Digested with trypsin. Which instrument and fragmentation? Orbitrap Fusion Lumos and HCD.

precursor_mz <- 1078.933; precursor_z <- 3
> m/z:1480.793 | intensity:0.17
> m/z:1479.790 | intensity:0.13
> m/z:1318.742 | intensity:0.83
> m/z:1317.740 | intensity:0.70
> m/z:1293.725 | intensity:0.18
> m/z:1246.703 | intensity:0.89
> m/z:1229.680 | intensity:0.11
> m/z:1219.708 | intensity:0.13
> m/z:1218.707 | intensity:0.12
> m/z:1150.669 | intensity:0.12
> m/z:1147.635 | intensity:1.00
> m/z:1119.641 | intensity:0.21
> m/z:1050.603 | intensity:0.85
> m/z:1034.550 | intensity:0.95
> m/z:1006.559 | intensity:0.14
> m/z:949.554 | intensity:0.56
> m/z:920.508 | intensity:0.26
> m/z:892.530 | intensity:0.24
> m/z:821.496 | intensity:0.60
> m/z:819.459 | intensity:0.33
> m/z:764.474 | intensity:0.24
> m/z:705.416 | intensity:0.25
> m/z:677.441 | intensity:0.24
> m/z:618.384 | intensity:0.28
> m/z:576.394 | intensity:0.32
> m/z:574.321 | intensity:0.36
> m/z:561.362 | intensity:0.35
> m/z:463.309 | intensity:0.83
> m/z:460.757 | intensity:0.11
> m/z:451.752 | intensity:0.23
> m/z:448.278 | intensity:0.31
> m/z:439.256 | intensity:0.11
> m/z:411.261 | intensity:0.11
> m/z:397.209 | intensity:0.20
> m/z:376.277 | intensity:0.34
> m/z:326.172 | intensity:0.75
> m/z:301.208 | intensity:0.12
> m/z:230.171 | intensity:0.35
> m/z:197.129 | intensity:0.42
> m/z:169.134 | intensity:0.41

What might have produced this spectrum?
(+229.16)-AFLGSNTNLVAPVEIGEGSVTGAGSTISK(+229.16)
Confidence in the match: 0.99

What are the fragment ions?
376.277: y1 | 463.309: y2 | 576.394: y3 | 677.441: y4 | 764.474: y5 | 821.496: y6 | 892.530: y7 | 949.554: y8 | 1050.603: y9 | 1293.725: y12 | 1479.790: y14 | 301.208: b1 | 448.278: b2 | 561.362: b3 | 618.384: b4 | 705.416: b5 | 819.459: b6 | 920.508: b7 | 1034.550: b8 | 1147.635: b9 | 1246.703: b10 | 1317.740: b11 | 1229.680: b10-NH3 | 1006.559: a8 | 1119.641: a9 | 1218.707: a10 | 169.134: int. PV-CO | 197.129: int. PV | 326.172: int. PVE | 397.209: int. APVE | 439.256: int. PVEI | 230.171: whole tag | 1219.708: a10 iso1 | 1318.742: b11 iso1 | 1480.793: y14 iso1

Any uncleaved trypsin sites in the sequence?
It has none.